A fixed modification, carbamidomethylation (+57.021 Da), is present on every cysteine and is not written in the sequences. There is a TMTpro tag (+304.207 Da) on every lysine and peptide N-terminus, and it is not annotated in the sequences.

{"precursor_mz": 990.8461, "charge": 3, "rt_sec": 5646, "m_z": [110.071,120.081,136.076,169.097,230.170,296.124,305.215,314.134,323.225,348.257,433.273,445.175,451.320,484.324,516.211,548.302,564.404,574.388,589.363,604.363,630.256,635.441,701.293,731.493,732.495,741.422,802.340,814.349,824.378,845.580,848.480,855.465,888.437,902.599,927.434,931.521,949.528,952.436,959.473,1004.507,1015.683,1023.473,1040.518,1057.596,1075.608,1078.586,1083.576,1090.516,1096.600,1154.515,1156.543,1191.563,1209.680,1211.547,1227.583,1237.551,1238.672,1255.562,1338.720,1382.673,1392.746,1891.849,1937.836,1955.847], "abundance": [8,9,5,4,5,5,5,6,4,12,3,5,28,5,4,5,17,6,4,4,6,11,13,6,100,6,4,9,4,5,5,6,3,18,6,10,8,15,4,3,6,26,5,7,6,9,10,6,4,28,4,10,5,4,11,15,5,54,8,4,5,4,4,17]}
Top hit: QDM(ox)EQAMTPSEMANALGLPALK
Estimated confidence: 0.99
Monoisotopic mass: 2969.5157 Da
Precursor mass error: +0.2 ppm
Matched intensity: 65%
Bond coverage: 14 of 21
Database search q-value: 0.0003
Protein match: ADP-ribosylation factor-like protein 1 (Arl1, P61212)
Protein positions: 128-149
Species: Rattus norvegicus
Measured neutral mass: 2969.516 Da
Fragment annotation: 169.097: int(PA), 296.124: int(PSE-18), 305.215: whole tag, 314.134: int(PSE), 433.273: b1, 445.175: int(PSEM), 451.320: y1, 516.211: int(PSEMA), 548.302: b2, 564.404: y2, 630.256: int(PSEMAN), 635.441: y3, 732.495: y4, 824.378: b4, 845.580: y5, 888.437: b5-64, 902.599: y6, 952.436: b5, 959.473: b6-64, 1015.683: y7, 1023.473: b6, 1090.516: b7-64, 1154.515: b7, 1191.563: b8-64, 1237.551: b8-18, 1255.562: b8, 1891.849: b15-64, 1937.836: b15-18, 1955.847: b15

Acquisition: The biological source of the sample is Rattus norvegicus. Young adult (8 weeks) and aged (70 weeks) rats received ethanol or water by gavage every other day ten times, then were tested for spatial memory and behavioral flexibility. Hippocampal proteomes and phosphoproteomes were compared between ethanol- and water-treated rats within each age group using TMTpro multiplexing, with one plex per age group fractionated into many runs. Conditions of this sample: material: hippocampus; time: aged (70 weeks old at start); tmt mix: ethanol gavage and water gavage rats; fraction: 17. Cleavage enzyme: trypsin. Run on Q Exactive HF.